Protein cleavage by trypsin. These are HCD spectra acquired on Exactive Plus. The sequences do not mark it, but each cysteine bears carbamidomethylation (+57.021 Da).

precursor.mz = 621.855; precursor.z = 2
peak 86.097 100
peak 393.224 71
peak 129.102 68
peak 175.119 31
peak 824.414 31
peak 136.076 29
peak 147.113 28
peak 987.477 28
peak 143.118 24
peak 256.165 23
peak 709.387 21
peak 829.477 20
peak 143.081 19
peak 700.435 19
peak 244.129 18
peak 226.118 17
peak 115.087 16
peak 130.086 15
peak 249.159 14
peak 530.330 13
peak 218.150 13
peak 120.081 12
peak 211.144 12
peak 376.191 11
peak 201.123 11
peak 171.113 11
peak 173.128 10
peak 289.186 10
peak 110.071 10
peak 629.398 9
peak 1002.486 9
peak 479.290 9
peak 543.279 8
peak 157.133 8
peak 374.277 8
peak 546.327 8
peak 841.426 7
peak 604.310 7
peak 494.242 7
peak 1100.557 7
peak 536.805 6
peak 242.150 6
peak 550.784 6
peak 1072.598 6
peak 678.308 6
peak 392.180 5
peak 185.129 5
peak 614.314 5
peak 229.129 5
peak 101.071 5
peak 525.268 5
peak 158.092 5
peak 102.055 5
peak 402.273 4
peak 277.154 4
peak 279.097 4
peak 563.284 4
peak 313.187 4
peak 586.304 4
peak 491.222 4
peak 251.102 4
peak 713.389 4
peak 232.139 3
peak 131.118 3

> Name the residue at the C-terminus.
Lysine, symbol K.

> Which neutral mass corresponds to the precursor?
Neutral mass: 1241.695 Da; formula: (m/z − 1.00728) × 2.

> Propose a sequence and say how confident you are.
GIDKEAVGALAAK
Probability: 99%
Not ruled out: none found

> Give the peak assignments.
147.113 y1, 218.150 y2, 289.186 y3, 402.273 y4, 530.330 y6, 629.398 y7, 700.435 y8, 829.477 y9, 479.290 y10(2+), 1072.598 y11, 536.805 y11(2+), 171.113 b2, 543.279 b5, 614.314 b6, 713.389 b7, 129.102 y1-18, 130.086 y1-17, 201.123 y2-17, 525.268 b5-18, 824.414 b9-17, 143.118 a2, 242.150 internal-GAL, 313.187 internal-GALA, 86.097 imm L/I, 102.055 imm E
Likely also present: AALYDYGDKVK (2+, m/z 621.82): 143.081 b2, 256.165 b3, 374.277 y3, 546.327 y5, 709.387 y6, 987.477 y8, 1100.557 y9